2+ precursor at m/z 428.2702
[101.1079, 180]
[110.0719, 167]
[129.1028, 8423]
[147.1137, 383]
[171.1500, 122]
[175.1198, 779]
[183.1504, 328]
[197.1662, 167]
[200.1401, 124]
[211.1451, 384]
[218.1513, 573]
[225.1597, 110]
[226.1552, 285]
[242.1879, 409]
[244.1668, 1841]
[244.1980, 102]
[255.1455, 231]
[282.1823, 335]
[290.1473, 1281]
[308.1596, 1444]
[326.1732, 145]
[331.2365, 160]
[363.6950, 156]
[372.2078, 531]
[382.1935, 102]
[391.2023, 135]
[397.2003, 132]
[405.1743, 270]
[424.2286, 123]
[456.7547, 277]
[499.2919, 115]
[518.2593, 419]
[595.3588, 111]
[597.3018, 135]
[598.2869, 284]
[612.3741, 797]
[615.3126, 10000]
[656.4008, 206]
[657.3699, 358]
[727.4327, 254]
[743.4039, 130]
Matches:
1. KAIALDPK: strong
Molecular formula: C39H70N10O11
Monoisotopic mass: 854.5226 Da
Error: +3.8 ppm
Share of listed intensity explained: 38%
Backbone bonds with an ion: 4 of 7
Protein: Tetratricopeptide repeat (DEACI_0240, A0A8S0WKU4)
Protein positions: 106-113
Organism: Acididesulfobacillus acetoxydans
Order not shown by the fragments: I3-D6
Assigned peaks: a1 (101.1079), y1-H2O (129.1028), y1 (147.1137), b2 (200.1401), y2-H2O (226.1552), y2 (244.1668), b6 (612.3741), y6 (656.4008), y7 (727.4327)

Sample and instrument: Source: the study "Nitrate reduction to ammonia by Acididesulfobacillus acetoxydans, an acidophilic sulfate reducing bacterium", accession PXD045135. The sample under study is from Acididesulfobacillus acetoxydans. Enzyme: trypsin. Acquisition: HCD on Orbitrap Exploris 480.